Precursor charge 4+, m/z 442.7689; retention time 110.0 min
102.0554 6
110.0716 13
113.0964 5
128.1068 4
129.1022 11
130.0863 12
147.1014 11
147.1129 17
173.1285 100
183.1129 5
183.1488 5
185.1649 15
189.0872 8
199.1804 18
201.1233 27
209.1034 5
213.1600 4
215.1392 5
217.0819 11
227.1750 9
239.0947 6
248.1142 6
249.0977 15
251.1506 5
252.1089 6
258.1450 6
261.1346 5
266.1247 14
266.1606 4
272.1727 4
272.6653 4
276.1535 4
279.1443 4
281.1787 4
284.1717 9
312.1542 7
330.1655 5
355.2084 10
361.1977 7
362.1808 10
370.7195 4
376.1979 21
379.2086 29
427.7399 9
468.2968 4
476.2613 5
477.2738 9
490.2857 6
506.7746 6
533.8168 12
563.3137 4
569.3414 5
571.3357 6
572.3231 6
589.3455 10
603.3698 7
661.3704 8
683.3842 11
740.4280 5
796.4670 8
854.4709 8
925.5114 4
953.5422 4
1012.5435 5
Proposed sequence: QHLPIILVNHLTLEK
Certainty: confident
Mods: none; Calculated monoisotopic mass: 1767.0407 Da; Error: +3.3 ppm; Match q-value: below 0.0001; Source protein: PPM-type phosphatase domain-containing protein (CHLRE_01g030200v5, A8HQG8); Position in protein: 200-214; Measured neutral mass: 1767.046 Da
Ion assignments:
  147.11 y1 +K
  276.15 y2 +E
  490.29 y4 +TL
  603.37 y5 +L
  740.43 y6 +H
  370.72 y6^2
  854.47 y7 +N
  427.74 y7^2
  953.54 y8 +V
  477.27 y8^2
  533.82 y9^2 +L
  266.12 b2 +QH
  379.21 b3 +L
  476.26 b4 +P
  589.35 b5 +I
  129.10 y1-H2O
  130.09 y1-NH3
  258.15 y2-H2O
  248.11 b2-H2O
  249.10 b2-NH3
  361.20 b3-H2O
  362.18 b3-NH3
  571.34 b5-H2O
  572.32 b5-NH3
  102.06 Imm-E
  110.07 Imm-H

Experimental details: The specimen is from Chlamydomonas reinhardtii. Sample conditions: strain: 21gr (CC-1690, mt+); genotype: wild type; material: cilia. Digestion was done with trypsin. Mass spectrometer: Q Exactive HF. Fragmentation method: HCD.